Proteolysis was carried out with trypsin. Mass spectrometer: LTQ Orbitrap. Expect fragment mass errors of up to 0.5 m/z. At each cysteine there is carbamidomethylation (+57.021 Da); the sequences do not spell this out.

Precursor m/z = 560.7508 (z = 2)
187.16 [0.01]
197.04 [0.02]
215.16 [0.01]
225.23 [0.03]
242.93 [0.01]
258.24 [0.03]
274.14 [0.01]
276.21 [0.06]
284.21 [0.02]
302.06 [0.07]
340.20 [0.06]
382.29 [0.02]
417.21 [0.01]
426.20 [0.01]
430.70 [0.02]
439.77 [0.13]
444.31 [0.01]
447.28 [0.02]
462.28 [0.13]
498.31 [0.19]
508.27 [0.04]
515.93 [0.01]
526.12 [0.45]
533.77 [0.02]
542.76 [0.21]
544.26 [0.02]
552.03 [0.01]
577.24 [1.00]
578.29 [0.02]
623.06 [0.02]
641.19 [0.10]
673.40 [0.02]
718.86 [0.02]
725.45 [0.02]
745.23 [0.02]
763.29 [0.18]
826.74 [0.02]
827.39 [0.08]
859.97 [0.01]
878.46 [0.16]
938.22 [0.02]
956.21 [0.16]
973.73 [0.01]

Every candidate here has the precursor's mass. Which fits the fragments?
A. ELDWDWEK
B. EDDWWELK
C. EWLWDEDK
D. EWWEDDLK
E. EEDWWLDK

A
The number of matched b and y ions is 9 for A, 0 for B, 0 for C, 0 for D and 0 for E.

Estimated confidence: 99%
Interpreted peaks: b2-H2O+ 225.23 | y2-H2O+ 258.24 | y2+ 276.21 | b3-H2O+ 340.20 | y6++ 439.77 | y3+ 462.28 | b4-H2O+ 526.12 | b4+ 544.26 | y4+ 577.24 | y4+ iso1 578.29 | b5-H2O+ 641.19 | y5+ 763.29 | b6-H2O+ 827.39 | y6+ 878.46